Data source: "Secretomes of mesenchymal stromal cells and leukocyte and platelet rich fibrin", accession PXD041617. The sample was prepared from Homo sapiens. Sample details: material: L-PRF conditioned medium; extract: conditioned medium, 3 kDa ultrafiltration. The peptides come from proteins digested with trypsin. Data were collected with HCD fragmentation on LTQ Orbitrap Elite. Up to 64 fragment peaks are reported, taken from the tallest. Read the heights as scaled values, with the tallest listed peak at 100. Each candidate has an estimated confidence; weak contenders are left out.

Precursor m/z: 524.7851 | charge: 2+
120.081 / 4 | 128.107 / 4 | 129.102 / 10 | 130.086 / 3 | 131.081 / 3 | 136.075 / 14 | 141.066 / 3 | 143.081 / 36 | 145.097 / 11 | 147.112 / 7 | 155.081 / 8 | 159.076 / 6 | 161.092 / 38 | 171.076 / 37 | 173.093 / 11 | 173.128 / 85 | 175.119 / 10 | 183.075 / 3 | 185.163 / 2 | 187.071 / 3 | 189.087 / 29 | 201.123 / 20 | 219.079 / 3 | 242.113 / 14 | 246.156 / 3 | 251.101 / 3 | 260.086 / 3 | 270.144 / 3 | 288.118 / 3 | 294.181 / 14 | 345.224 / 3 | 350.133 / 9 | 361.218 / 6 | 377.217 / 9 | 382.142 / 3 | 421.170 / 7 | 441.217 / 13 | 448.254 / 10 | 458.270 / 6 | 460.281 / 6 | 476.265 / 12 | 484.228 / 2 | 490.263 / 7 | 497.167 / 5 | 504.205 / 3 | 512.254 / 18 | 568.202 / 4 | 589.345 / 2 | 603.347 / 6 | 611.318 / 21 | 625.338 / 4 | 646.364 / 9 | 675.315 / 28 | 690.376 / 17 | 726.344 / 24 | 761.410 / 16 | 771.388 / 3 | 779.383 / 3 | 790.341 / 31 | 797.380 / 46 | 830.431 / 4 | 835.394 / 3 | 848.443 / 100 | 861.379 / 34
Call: TVSASLESVR
ID confidence: 99%
PTMs: none
Formula: C43H77N13O17
Calculated monoisotopic mass: 1047.5560 Da
Matched intensity: 32%
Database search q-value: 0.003
Cleavage: one end was not made by the enzyme
Fragment matches:
175.119,y1
361.218,y3
490.263,y4
603.347,y5
690.376,y6
761.410,y7
848.443,y8
201.123,b2
830.431,y8-H2O
270.144,b3-H2O
173.128,a2